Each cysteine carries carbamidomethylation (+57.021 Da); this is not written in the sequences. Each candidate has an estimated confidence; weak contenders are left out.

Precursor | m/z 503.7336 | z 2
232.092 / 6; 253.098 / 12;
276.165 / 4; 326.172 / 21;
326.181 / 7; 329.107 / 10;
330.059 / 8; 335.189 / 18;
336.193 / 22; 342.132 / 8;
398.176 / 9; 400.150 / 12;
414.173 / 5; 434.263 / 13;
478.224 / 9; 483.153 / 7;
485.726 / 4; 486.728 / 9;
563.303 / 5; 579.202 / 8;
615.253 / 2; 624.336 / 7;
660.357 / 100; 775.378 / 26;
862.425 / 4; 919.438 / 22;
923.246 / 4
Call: SGSDPEVSTK
Confidence: high, 90%
Formula: C40H67N11O19; Mass error: -8.8 ppm; Cleavages seen: 7 of 9; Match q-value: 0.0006; Protein: TonB-linked outer membrane protein, SusC/RagA family (SAMN05444388_103166, A0A1M5KPX7); Residues: 1043-1052; Protein's organism: Flavobacterium johnsoniae; Cleavage: one end was not made by the enzyme; Stretches of unproven order: S8-K10
Fragment ions: 335.19 y3 | 434.26 y4 | 563.30 y5 | 660.36 y6 | 775.38 y7 | 862.43 y8 | 919.44 y9 | 232.09 b3 | 329.11 b4-H2O | 326.17 internal PEV | 342.13 internal DPE

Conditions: Organism of origin: Flavobacterium johnsoniae. Sample conditions: medium: CYE medium. Protease used: trypsin. Instrument used: timsTOF Pro.